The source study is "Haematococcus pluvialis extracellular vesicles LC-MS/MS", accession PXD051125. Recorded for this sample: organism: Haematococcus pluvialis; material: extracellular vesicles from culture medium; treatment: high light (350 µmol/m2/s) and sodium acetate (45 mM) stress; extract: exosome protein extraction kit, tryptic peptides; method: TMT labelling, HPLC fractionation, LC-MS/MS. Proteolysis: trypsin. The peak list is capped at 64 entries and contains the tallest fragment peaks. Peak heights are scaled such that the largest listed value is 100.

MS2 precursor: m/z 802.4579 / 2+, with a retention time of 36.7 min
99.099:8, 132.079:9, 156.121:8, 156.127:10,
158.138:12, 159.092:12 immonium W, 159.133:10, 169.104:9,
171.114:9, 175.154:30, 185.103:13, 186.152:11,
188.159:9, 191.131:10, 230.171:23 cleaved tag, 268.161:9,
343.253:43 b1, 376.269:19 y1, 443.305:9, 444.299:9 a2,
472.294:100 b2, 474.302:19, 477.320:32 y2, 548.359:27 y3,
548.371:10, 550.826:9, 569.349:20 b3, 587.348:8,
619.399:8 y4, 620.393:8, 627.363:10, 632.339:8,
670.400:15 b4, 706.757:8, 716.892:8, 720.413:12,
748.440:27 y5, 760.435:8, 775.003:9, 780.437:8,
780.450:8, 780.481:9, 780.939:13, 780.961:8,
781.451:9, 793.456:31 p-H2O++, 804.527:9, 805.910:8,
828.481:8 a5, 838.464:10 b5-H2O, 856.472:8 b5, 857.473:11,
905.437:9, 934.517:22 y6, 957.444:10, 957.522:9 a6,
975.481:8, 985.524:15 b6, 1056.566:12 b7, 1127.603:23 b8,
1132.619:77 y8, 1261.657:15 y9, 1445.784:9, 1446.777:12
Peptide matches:
- [TMT6plex]-LEPTWEAATK[TMT6plex] (99%)
PTMs: a TMT 6/10/11-plex tag on the N-terminus and a TMT 6/10/11-plex tag on K10; Formula: C68[13C]8H120N14[15N]2O21; Monoisotopic mass: 1602.9023 Da; Precursor error: -0.7 ppm; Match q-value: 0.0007; Protein: Thioredoxin domain-containing protein (HaLaN_14481, A0A699Z8M2); Location: 63-72; Measured neutral mass: 1602.901 Da; Order taken from the database: none